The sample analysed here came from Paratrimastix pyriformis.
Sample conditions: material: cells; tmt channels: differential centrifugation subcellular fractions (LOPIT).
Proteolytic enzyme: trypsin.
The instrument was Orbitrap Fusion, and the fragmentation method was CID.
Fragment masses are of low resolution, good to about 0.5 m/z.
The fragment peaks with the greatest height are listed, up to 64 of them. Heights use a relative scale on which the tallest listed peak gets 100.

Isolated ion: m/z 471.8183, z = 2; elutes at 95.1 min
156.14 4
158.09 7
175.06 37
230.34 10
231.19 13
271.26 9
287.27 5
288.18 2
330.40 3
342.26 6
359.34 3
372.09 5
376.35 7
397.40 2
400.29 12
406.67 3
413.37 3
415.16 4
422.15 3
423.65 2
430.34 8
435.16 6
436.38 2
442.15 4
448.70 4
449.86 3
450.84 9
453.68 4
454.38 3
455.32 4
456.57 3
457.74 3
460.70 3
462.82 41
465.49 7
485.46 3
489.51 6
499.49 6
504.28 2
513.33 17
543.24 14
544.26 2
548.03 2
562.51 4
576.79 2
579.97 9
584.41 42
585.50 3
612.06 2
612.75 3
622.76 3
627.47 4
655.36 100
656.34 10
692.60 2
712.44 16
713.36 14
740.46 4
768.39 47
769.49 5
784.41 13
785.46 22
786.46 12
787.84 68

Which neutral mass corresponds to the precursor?
With 1.00728 as the proton mass, (m/z − 1.00728) × 2 = 941.622 Da.

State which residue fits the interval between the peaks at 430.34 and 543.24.
Measured gap 112.90 versus residue mass 113.08: a match to leucine or isoleucine (L/I).

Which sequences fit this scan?
(tmt)-GLLAALR, probability 0.99

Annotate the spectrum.
m/z 158.09: y1-17
m/z 175.06: y1
m/z 271.26: y2-17
m/z 287.27: b1
m/z 342.26: y3-17
m/z 359.34: y3
m/z 400.29: b2
m/z 430.34: y4
m/z 462.82: prec-18^2+
m/z 485.46: a3
m/z 513.33: b3
m/z 543.24: y5
m/z 544.26: y5 13C
m/z 584.41: b4
m/z 585.50: b4 13C
m/z 655.36: b5
m/z 768.39: b6
m/z 769.49: b6 13C